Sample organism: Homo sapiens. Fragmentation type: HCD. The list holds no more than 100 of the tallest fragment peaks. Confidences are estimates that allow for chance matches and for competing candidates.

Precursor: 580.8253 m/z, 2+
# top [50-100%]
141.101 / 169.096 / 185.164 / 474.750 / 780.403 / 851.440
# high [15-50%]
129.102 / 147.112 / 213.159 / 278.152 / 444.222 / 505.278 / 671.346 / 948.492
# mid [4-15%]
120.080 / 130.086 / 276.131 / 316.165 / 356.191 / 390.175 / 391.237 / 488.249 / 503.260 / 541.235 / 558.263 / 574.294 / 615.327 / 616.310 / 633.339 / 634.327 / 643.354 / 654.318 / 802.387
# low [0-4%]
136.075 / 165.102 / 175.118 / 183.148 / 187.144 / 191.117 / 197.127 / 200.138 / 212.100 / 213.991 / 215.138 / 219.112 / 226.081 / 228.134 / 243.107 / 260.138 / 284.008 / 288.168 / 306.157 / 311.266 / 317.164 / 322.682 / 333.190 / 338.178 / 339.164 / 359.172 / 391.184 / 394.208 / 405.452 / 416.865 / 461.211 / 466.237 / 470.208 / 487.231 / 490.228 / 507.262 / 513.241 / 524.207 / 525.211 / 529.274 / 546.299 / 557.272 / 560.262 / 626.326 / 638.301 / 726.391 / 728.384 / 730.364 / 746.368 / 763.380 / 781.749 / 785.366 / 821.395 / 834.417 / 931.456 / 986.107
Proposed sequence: LVPAFQNLMK (99%)
PTMs: none; Elemental formula: C54H89N13O13S; Monoisotopic mass: 1159.6424 Da; Matched intensity: 87%; Species: Homo sapiens; Residues the ladder does not order: L1-V2
Marked peaks:
147.112  y1 +K
278.152  y2 +M
391.237  y3 +L
505.278  y4 +N
633.339  y5 +Q
780.403  y6 +F
851.440  y7 +A
948.492  y8 +P
474.750  y8++
213.159  b2 +LV
129.102  y1-H2O
130.086  y1-NH3
488.249  y4-NH3
616.310  y5-NH3
763.380  y6-NH3
834.417  y7-NH3
466.237  y8-NH3++
185.164  a2
141.101  PA-CO internal
169.096  PA internal
191.117  AF-CO internal
197.127  VP internal
200.138  NL-CO internal
219.112  AF internal
228.134  NL internal
243.107  QN internal
276.131  FQ internal
316.165  PAF internal
356.191  QNL internal
359.172  NLM internal
390.175  FQN internal
444.222  PAFQ internal
461.211  AFQN internal
487.231  QNLM internal
503.260  FQNL internal
558.263  PAFQN internal
671.346  PAFQNL internal
120.080  F immonium